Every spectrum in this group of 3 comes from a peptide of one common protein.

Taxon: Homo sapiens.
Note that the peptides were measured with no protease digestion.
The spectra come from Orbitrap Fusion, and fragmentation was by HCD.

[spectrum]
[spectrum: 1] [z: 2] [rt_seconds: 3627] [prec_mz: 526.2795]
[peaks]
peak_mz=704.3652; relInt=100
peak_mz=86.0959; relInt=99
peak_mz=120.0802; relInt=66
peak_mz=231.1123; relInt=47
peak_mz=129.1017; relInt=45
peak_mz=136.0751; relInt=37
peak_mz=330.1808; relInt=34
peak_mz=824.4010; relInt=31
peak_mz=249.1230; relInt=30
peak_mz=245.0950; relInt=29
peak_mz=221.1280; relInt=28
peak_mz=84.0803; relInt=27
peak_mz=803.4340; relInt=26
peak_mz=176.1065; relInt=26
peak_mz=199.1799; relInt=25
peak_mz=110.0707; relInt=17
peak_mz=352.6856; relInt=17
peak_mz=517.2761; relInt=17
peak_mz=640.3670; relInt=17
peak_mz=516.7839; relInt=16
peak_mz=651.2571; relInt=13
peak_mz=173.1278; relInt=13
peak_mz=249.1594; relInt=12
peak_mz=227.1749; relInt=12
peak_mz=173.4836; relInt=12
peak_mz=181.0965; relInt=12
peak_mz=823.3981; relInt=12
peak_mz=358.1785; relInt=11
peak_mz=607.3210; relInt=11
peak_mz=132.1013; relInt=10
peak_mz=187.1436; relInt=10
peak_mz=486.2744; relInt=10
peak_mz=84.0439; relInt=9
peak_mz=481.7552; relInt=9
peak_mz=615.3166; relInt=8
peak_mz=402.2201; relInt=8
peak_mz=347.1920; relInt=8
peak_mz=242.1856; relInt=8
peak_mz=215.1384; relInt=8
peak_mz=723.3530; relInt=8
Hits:
1. FTVPM(+15.99)LKEA, 99%
Annotated peaks: {"immonium E-18": 84.04, "immonium K-17": 84.08, "immonium L/I": 86.10, "immonium F": 120.08, "a2": 221.13, "b2-18": 231.11, "int(LK)": 242.19, "int(PM(+15.99))": 245.10, "b2": 249.12, "b3-18": 330.18, "y3": 347.19, "y6^2": 352.69, "int(PM(+15.99)L)": 358.18, "y7^2": 402.22, "b8^2": 481.76, "int(PM(+15.99)LK)": 486.27, "prec-18^2": 517.28, "int(PM(+15.99)LKE)": 615.32, "y6-64": 640.37, "y6": 704.37, "y7": 803.43}

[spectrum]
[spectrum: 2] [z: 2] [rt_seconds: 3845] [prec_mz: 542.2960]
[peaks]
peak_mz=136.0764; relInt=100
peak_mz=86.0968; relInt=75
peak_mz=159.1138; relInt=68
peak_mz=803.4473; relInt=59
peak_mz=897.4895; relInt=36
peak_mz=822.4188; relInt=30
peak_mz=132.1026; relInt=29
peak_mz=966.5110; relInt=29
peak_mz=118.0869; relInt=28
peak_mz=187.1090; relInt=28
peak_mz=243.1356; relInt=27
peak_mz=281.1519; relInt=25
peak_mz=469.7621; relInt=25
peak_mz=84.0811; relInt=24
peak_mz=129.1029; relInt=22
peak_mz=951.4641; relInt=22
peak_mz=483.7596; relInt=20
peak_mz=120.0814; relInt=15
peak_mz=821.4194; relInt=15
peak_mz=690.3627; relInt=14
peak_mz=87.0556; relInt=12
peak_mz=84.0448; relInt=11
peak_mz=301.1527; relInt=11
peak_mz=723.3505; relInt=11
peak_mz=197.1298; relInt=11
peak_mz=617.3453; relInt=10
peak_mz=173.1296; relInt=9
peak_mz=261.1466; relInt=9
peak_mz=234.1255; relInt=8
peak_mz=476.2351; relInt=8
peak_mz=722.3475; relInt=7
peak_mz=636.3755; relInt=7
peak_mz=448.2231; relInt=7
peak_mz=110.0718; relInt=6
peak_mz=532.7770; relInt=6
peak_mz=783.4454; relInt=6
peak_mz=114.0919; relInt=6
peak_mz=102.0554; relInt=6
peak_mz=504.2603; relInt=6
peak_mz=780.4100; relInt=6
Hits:
1. SVNFKNIYV, 99%
Annotated peaks: {"immonium K-17": 84.08, "immonium L/I": 86.10, "immonium N": 87.06, "y1": 118.09, "immonium F": 120.08, "immonium Y": 136.08, "a2": 159.11, "b2": 187.11, "y2": 281.15, "b3": 301.15, "b4": 448.22, "b8^2": 483.76, "int(NFKN)": 504.26, "y5": 636.38, "b6": 690.36, "y6": 783.45, "b7": 803.45, "y7": 897.49, "b8": 966.51}

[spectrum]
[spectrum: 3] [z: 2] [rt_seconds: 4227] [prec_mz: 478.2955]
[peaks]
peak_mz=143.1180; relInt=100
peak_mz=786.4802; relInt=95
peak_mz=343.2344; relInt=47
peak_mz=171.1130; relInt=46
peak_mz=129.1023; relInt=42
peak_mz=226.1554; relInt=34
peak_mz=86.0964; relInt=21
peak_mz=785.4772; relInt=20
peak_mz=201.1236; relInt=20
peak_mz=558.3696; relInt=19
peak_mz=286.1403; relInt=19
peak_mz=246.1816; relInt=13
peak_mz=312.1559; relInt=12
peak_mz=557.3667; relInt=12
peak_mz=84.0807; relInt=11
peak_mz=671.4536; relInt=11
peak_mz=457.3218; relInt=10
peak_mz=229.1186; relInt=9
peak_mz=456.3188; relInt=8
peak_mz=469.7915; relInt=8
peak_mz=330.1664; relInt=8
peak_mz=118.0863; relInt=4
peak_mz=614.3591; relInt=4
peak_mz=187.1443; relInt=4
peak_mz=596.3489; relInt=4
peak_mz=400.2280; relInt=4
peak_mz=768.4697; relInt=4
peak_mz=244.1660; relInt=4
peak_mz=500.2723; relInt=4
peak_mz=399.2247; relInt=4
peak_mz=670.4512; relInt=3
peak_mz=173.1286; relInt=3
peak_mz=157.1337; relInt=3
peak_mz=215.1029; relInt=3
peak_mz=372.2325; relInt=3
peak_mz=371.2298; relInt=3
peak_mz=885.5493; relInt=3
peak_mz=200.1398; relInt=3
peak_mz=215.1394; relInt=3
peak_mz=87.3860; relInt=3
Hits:
1. AVDLTLPKV, 99%
Annotated peaks: {"immonium K-17": 84.08, "immonium L/I": 86.10, "y1": 118.09, "a2": 143.12, "b2": 171.11, "int(LT-28)": 187.14, "int(DL-28)": 201.12, "int(VD)": 215.10, "int(LT)": 215.14, "int(PK)": 226.16, "int(DL)": 229.12, "y2": 246.18, "b3": 286.14, "int(DLT-18)": 312.16, "int(DLT)": 330.17, "y3": 343.23, "a4": 371.23, "b4": 399.22, "y4": 456.32, "b5": 500.27, "y5": 557.37, "y6": 670.45, "y7": 785.48}

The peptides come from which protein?
X-ray repair cross-complementing protein 6 (XRCC6, P12956).

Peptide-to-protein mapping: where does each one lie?
SVNFKNIYV (96-104), AVDLTLPKV (503-511), FTVPMLKEA (576-584).

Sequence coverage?
27 of 609 residues (4%).